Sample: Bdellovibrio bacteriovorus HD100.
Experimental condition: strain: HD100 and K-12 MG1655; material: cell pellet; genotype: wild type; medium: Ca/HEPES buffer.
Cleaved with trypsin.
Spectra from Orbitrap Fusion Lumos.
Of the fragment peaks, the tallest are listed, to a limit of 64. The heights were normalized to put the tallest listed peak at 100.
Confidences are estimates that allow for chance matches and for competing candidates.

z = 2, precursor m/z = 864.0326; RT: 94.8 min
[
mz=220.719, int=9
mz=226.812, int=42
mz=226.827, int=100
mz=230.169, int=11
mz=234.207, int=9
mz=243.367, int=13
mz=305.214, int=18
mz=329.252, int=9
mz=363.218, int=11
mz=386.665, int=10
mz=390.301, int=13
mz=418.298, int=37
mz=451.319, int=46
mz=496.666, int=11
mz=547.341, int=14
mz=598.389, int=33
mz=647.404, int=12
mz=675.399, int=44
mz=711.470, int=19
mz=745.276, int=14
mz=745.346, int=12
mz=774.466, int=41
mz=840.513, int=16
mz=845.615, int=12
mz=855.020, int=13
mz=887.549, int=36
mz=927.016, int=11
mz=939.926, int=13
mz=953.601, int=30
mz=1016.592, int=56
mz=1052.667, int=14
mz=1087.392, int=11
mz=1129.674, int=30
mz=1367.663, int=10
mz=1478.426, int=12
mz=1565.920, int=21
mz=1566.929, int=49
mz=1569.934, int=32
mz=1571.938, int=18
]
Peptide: [TMTpro]-LEQVLELFK[TMTpro], high or [TMTpro]-LEQVLEIFK[TMTpro], very low
I/L variants: identical fragment masses.
Modified residues: a TMTpro tag on the N-terminus and a TMTpro tag on K9
Precursor mass error: -1.1 ppm
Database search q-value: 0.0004
From protein: Putative phosphodiesterase (glpQ, Q6MN75)
Residues whose order the peaks leave open: none
What each peak is under the best match: 451.319 y1; 598.389 y2; 711.470 y3; 840.513 y4; 953.601 y5; 1052.667 y6; 418.298 b1; 547.341 b2; 675.399 b3; 774.466 b4; 887.549 b5; 1016.592 b6; 1129.674 b7; 390.301 a1; 647.404 a3; 855.020 parent-H2O(2+); 305.214 cleaved tag